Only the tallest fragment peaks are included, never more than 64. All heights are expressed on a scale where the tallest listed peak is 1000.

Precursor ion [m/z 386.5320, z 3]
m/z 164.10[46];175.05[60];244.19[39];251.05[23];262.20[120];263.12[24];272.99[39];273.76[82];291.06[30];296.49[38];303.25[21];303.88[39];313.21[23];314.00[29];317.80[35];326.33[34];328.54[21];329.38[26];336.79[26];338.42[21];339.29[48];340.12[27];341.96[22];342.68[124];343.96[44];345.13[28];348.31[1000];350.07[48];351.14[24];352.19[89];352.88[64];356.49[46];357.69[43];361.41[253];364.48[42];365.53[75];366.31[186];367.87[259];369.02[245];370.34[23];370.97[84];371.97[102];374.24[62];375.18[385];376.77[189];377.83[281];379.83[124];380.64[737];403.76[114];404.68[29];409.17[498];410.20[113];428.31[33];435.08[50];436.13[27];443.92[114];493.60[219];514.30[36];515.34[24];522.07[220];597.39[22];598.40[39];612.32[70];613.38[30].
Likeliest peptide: AGLS[+79.9663]ARSLFR
Estimated confidence: 0.80
Other possibilities: AGLSARS[+79.9663]LFR 0.15
Localization is not certain.
Precursor neutral mass: 1156.574 Da
Assignments for the first candidate:
mz,ion
175.05,y1 +R
522.07,y4 +SLF
375.18,y6²⁺ +AR
409.17,b4
313.21,b7-H3PO4²⁺
380.64,prec-H2O³⁺
410.20,b4 isotope

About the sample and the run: Sample source (organism): Mus musculus. The measurements were made on LTQ Orbitrap Elite. Fragment m/z values are accurate only to about 0.5.